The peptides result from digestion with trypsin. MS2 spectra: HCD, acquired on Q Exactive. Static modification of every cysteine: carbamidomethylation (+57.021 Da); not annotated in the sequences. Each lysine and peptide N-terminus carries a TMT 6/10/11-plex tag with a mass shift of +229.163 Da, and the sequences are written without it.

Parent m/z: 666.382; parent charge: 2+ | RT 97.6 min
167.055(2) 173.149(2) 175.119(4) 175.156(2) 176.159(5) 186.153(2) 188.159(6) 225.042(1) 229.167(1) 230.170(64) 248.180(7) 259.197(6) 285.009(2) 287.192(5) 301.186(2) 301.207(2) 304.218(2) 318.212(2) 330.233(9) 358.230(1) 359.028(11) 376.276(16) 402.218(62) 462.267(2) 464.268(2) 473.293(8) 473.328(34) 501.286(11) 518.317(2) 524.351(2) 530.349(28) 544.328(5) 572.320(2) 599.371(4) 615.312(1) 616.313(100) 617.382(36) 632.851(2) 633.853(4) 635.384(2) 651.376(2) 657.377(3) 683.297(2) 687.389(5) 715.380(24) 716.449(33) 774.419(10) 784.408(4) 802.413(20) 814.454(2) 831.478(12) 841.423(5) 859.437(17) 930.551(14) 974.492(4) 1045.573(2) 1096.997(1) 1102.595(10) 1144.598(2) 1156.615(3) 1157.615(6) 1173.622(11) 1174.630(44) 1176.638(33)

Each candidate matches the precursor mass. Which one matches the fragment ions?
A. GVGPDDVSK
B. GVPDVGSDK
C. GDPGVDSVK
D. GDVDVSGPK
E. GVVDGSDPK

D fits best. Number of matched b and y ions: 3 for A, 3 for B, 5 for C, 15 for D and 6 for E.

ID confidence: 99%
Peak assignments:
b4: 616.31
intact tag: 230.17
b2: 402.22
y4: 617.38
y2: 473.33
y5: 716.45
y3: 530.35
b5: 715.38
b6: 802.41
b7: 859.44
y1: 376.28
y7: 930.55
y6: 831.48
b3: 501.29
a6: 774.42
a3: 473.29
a1: 259.20
b1: 287.19
b7-H2O: 841.42
a5: 687.39
y4-H2O: 599.37
b6-H2O: 784.41
prec-H2O(2+): 657.38
y8: 1045.57
y6-NH3: 814.45